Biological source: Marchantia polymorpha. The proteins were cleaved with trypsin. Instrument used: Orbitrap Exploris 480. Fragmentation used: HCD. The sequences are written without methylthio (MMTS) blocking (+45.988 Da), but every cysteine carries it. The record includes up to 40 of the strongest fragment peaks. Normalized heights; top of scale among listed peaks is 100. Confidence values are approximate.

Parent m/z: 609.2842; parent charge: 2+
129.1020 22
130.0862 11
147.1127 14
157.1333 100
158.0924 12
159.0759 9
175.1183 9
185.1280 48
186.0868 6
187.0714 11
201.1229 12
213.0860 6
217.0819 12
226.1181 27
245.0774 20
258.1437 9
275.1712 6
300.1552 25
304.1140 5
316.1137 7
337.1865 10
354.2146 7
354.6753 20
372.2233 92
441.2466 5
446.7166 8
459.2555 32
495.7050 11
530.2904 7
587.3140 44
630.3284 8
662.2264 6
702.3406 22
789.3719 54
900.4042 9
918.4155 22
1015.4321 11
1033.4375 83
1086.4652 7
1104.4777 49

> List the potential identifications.
LADESDGASPQK
Probability: 99%

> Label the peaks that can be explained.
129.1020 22 y1-H2O
130.0862 11 y1-NH3
147.1127 14 y1
157.1333 100 a2
158.0924 12 none
159.0759 9 int. AS
175.1183 9 none
185.1280 48 b2
186.0868 6 none
187.0714 11 int. AD
201.1229 12 none
213.0860 6 none
217.0819 12 int. ES
226.1181 27 int. PQ
245.0774 20 int. DE
258.1437 9 y2-NH3
275.1712 6 y2
300.1552 25 b3
304.1140 5 none
316.1137 7 int. ADE
337.1865 10 none
354.2146 7 y3-H2O
354.6753 20 none
372.2233 92 y3
441.2466 5 y4-H2O
446.7166 8 none
459.2555 32 y4
495.7050 11 none
530.2904 7 y5
587.3140 44 y6
630.3284 8 none
662.2264 6 none
702.3406 22 y7
789.3719 54 y8
900.4042 9 y9-H2O
918.4155 22 y9
1015.4321 11 y10-H2O
1033.4375 83 y10
1086.4652 7 y11-H2O
1104.4777 49 y11

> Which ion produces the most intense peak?
m/z: 157.1333 | Ion: a2 | Description: the first 2 residues (LA), charge 1+, minus CO

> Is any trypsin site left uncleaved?
No.

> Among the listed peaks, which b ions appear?
b2 and b3.